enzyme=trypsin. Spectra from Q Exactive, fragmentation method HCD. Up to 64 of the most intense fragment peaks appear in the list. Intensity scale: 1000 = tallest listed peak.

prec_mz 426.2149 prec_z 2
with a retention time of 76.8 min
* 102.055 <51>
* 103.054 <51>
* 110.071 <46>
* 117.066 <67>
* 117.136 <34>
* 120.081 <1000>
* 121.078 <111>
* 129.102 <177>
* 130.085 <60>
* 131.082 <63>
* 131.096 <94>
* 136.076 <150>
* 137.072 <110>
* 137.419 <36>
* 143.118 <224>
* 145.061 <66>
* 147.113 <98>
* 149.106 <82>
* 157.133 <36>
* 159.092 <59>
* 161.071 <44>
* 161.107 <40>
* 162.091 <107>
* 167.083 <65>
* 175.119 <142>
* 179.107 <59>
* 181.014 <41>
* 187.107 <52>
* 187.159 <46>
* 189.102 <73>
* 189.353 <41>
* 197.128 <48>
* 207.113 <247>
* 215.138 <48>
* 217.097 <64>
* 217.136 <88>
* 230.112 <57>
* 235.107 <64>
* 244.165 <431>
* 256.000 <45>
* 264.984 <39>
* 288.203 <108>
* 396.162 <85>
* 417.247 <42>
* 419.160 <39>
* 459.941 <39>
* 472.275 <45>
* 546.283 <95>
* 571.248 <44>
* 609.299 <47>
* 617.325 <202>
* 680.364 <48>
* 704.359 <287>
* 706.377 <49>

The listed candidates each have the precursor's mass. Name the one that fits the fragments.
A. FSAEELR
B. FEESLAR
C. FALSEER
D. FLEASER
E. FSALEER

Choose A, FSAEELR. b and y ions that find a matching peak: 7 for A, 2 for B, 2 for C, 2 for D and 5 for E.

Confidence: almost certain, 99%
Ion assignments: F immonium (120.081), y6 (704.359), a2 (207.113), y5 (617.325), y1 (175.119), y2 (288.203), y4 (546.283), b2-H2O (217.097), b2 (235.107), E immonium (102.055), y3 (417.247)